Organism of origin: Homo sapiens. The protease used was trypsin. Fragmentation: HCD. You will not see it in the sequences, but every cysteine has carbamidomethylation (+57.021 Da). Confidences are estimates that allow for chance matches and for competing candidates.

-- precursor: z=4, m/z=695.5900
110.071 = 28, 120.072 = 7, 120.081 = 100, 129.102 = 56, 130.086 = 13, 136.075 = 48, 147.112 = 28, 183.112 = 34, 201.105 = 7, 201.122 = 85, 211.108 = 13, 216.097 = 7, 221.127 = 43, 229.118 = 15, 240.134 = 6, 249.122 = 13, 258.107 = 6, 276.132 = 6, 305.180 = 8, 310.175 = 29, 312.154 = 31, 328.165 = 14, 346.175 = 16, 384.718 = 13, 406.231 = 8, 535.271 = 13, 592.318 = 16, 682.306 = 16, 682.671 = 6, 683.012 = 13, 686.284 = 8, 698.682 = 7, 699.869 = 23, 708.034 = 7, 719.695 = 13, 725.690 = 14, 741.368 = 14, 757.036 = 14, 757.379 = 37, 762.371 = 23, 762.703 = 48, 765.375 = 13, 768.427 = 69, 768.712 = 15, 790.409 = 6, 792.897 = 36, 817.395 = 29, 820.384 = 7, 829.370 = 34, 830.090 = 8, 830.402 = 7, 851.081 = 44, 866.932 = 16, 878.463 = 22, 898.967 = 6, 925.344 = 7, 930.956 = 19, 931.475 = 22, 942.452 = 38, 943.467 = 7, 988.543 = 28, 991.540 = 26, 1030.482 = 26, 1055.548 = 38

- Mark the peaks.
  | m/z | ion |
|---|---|
| 147.112 | y1 |
| 305.180 | y3 |
| 406.231 | y4 |
| 535.271 | y5 |
| 682.306 | y6 |
| 829.370 | y7 |
| 942.452 | y8 |
| 1055.548 | y9 |
| 592.318 | y10++ |
| 699.869 | y12++ |
| 757.379 | y13++ |
| 792.897 | y14++ |
| 930.956 | y16++ |
| 682.671 | y18+++ |
| 725.690 | y19+++ |
| 817.395 | y21+++ |
| 851.081 | y22+++ |
| 229.118 | b2 |
| 129.102 | y1-H2O |
| 130.086 | y1-NH3 |
| 765.375 | y7-CH4SO |
| 878.463 | y8-CH4SO |
| 991.540 | y9-CH4SO |
| 211.108 | b2-H2O |
| 312.154 | b3-H2O |
| 1030.482 | b9-H2O |
| 201.122 | a2 |
| 216.097 | SQ internal |
| 221.127 | TF-CO internal |
| 249.122 | TF internal |
| 258.107 | QE internal |
| 276.132 | FQ internal |
| 120.081 | immonium F |

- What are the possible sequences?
  EVTFQEGKEFADSQKLLFM(+15.99)ETSAK [firm]

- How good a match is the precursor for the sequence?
  The expected m/z is 695.5928, making the error -4.1 ppm.